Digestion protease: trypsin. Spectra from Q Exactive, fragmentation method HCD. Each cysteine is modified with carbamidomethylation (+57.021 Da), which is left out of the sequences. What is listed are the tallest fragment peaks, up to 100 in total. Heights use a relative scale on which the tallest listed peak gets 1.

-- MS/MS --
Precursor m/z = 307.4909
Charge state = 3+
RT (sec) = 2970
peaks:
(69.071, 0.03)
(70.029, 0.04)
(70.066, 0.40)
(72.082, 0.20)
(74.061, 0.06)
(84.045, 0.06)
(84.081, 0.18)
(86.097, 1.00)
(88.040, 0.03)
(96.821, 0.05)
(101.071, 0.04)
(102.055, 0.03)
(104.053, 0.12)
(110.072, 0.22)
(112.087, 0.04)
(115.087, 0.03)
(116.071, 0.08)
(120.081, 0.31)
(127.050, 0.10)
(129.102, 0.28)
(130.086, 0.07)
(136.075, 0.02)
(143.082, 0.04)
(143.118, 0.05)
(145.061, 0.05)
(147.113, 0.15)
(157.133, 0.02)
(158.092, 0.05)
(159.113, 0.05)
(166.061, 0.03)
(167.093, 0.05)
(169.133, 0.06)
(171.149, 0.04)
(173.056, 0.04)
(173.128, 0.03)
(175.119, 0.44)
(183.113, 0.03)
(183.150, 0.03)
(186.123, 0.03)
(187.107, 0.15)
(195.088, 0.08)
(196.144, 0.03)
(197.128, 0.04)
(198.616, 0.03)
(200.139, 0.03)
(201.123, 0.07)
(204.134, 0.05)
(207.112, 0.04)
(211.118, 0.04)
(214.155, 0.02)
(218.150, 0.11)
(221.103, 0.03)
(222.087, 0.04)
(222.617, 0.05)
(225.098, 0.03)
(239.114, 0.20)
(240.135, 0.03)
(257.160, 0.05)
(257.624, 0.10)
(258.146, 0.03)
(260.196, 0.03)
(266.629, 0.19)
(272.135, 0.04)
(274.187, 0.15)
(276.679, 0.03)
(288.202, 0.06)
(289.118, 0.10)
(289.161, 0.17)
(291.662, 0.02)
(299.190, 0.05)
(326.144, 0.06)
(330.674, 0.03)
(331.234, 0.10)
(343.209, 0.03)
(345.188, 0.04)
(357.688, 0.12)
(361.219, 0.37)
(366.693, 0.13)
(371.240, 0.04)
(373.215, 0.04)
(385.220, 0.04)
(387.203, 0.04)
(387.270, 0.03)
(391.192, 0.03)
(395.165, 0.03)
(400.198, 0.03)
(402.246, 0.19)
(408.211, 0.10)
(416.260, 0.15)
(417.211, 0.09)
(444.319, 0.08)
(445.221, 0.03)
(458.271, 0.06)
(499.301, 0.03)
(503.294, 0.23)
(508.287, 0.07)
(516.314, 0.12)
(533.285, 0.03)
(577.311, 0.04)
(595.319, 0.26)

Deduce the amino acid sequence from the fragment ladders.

The neutral mass is 919.451 Da for the 3+ precursor at m/z 307.4909.

y series, C-terminal end first, starting from the mass of water plus a proton (19.018):
y1 175.119: +156.101 = R
y2 274.187: +99.068 = V
y3 361.219: +87.032 = S
y4 508.287: +147.068 = F
y5 595.319: +87.032 = S
Gap between the last y ion and the whole peptide (MH+): 325.14 = a gap of unknown composition

Partial sequence: [325.14 Da]SFSVR.

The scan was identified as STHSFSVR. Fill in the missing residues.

325.14 Da is STH, whose residues add up to 325.139.
Calculated mass 919.451 Da; observed 919.451 Da.

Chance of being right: 0.99
Fragment matches: {"175.119": "y1", "361.219": "y3", "120.081": "imm F", "595.319": "y5", "110.072": "imm H", "72.082": "imm V", "289.161": "y5-H2O^2", "274.187": "y2", "366.693": "y6^2", "357.688": "y6-H2O^2", "408.211": "y7-H2O^2", "508.287": "y4", "74.061": "imm T", "326.144": "b3", "158.092": "y1-NH3", "257.160": "y2-NH3", "112.087": "imm R-NH3", "577.311": "y5-H2O", "343.209": "y3-H2O", "395.165": "b4-H2O"}